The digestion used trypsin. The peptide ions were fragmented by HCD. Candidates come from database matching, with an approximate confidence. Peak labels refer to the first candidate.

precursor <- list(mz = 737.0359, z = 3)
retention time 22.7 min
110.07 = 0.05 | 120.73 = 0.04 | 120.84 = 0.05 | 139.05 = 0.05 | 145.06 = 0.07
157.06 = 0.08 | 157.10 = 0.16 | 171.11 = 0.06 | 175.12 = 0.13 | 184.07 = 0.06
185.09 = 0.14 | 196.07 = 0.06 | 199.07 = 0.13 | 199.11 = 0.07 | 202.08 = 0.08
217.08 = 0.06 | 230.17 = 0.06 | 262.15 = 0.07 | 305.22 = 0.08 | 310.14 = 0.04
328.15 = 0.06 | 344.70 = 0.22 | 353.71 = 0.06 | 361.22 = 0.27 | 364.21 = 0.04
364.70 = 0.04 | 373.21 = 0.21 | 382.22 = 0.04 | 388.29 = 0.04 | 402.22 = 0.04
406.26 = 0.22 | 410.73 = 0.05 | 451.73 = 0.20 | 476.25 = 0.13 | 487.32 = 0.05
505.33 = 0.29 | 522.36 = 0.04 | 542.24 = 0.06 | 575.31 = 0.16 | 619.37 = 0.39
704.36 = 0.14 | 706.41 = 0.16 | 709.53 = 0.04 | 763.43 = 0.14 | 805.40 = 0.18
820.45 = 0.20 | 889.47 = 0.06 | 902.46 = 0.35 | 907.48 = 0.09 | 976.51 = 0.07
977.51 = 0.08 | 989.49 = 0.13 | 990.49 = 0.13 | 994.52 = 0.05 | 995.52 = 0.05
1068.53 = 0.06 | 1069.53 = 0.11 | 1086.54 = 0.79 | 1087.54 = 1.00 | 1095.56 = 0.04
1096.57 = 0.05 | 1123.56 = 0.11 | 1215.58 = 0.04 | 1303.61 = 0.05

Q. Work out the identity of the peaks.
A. int(SG) (145.06), int(PS-CO) (157.10), int(PT-CO) (171.11), y1 (175.12), int(NS-H2O) (184.07), int(PS) (185.09), int(SE-H2O) (199.07), int(PT) (199.11), int(NS) (202.08), int(SE) (217.08), y2 (262.15), tag ion (305.22), int(PTE-H2O) (310.14), int(PTE) (328.15), y3 (361.22), b1 (406.26), y8(2+) (451.73), y4 (476.25), b2-H2O (487.32), b2 (505.33), int(PTEVD) (542.24), y5 (575.31), b3 (619.37), y6 (704.36), b4 (706.41), b5 (763.43), y7 (805.40), b6 (820.45), b7-H2O (889.47), y8 (902.46), b7 (907.48), b8-H2O (976.51), y9 (989.49), y9 M+1 (990.49), b8 (994.52), b8 M+1 (995.52), y10-H2O (1068.53), y10 (1086.54), y10 M+1 (1087.54), a9 (1095.56), a9 M+1 (1096.57), b9 (1123.56), y11 (1215.58)

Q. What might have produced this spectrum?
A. [TMTpro]-TVNSGGSSEPSPTEVDVSR (confidence 99%)

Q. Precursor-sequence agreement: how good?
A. Calc. m/z 737.0350, error +1.3 ppm.

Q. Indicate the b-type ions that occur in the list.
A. b1, b2, b3, b4, b5, b6, b7, b8 and b9.

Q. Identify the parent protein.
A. F-box only protein 38 (FBXO38, Q6PIJ6), residues 730 to 748.